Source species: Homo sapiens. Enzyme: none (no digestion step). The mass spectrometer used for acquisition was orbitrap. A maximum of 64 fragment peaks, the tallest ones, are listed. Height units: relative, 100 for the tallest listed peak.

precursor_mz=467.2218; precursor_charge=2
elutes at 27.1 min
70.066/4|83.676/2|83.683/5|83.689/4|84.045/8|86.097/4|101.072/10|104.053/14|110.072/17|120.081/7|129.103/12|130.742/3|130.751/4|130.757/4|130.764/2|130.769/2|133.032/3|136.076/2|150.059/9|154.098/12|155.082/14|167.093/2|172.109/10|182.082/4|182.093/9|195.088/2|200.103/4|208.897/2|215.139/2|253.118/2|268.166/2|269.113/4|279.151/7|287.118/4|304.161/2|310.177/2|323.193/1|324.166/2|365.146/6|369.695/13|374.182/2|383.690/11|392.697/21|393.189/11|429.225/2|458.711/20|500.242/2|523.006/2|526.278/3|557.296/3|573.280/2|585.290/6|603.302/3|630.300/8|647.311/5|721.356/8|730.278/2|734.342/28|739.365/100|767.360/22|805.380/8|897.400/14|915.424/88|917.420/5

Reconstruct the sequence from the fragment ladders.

Precursor at m/z 467.2218 and 2+, hence neutral mass 932.429 Da.

y ions, from the C-terminus, starting at water plus a proton (19.018):
y1 150.059: +131.041 = M
y2 287.118: +137.059 = H
y4 500.242: +213.124 = perhaps G + R, or N + V (order unknown)
y5 647.311: +147.069 = F
y6 734.342: +87.031 = S
y7 805.380: +71.038 = A
Remainder from the last y ion to MH+: 128.06 = Q

So far the sequence reads QASF(213.124 Da)HM, with masses in place of the unread parts.

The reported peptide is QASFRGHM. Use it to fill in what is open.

213.124 = RG (calculated 213.123)
Its calculated mass is 932.429 Da, and the precursor gives 932.429.

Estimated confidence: 99%
Annotation:
mz,ion
84.045,imm. Q-NH3
101.072,a1+
104.053,imm. M
110.072,imm. H
120.081,imm. F
150.059,y1+
172.109,a2+
182.093,b2-H2O+
200.103,b2+
287.118,y2+
324.166,b6++
383.690,b7-H2O++
392.697,b7++
458.711,precursor-NH3++
500.242,y4+
573.280,b5-NH3+
630.300,b6-NH3+
647.311,y5+
734.342,y6+
767.360,b7-NH3+
805.380,y7+